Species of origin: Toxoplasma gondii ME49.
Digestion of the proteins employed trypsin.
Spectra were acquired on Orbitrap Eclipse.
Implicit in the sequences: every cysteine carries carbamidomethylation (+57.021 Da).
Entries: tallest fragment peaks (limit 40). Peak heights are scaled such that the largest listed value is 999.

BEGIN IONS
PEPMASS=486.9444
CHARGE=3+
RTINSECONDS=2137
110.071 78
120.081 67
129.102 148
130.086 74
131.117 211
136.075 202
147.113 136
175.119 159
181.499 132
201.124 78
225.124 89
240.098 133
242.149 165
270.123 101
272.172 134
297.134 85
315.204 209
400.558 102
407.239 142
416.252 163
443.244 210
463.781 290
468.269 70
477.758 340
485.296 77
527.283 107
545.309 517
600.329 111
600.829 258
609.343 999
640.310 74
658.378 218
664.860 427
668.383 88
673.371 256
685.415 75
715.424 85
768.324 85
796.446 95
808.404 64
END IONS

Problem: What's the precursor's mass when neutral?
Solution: 1457.811 Da, the result of (m/z minus 1.00728) times 3.

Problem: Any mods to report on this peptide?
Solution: No, nothing to report.

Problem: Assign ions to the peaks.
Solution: y1 +R 175.119, y2 +P 272.172, y4 +GR 485.296, y6 +TV 685.415, y7^2 +Q 407.239, y8^2 +L 463.781, y9^2 +Y 545.309, y10^2 +Q 609.343, y11^2 +Q 673.371, b2 +LQ 242.149, y4-17 468.269, y6-17 668.383, y7-17 796.446, y10-17^2 600.829, y11-17^2 664.860, b2-17 225.124, internal-TV 201.124, immonium Y 136.075

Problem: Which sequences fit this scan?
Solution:
* LQQYLQTVGRPR: 0.99

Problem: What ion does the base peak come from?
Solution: The peak at m/z 609.343 is assigned to y10^2, which represents the last 10 residues (QYLQTVGRPR), charge 2+.

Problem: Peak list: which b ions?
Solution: b2.

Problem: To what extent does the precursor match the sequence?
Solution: m/z calculated: 486.9440. Resulting error: +0.7 ppm.

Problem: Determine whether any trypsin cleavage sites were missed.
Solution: None present.